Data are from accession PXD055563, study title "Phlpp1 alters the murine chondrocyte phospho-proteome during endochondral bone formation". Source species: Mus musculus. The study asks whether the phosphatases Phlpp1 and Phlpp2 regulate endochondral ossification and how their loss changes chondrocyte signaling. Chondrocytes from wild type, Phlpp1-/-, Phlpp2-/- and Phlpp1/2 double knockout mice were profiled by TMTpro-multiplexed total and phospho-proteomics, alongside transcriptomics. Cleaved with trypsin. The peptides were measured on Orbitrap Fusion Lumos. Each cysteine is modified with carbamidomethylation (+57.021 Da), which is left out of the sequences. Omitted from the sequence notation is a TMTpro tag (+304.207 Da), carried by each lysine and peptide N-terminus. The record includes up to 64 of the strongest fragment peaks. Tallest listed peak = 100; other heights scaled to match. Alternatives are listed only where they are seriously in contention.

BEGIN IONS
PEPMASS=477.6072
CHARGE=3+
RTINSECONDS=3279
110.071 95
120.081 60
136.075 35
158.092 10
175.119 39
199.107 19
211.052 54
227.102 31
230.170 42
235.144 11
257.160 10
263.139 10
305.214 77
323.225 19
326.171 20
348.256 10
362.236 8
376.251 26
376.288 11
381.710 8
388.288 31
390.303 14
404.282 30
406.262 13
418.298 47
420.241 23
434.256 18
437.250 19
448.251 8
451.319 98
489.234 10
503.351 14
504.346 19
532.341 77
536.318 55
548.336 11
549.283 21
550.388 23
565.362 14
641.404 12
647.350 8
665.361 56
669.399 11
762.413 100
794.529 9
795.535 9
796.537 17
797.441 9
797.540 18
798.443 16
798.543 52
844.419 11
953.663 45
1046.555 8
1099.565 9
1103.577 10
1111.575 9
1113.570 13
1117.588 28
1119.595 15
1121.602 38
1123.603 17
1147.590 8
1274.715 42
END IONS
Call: LNHPEVYVR (prob. 99%)
Intensity explained: 43%
Bond coverage: 7 of 8
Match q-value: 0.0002
Protein: Serine/threonine-protein kinase SMG1 (Smg1, Q8BKX6)
Protein positions: 1828-1836
Taxon: Mus musculus
Order taken from the database: Y7-V8
Peak labels: 110.071 -> imm H; 136.075 -> imm Y; 158.092 -> y1-NH3; 175.119 -> y1; 257.160 -> y2-NH3; 305.214 -> cleaved tag; 326.171 -> internal-PEV; 381.710 -> y6++; 390.303 -> a1; 418.298 -> b1; 437.250 -> y3; 448.251 -> b5++; 489.234 -> internal-PEVY; 504.346 -> a2; 532.341 -> b2; 536.318 -> y4; 641.404 -> a3; 647.350 -> y5-H2O; 665.361 -> y5; 669.399 -> b3; 762.413 -> y6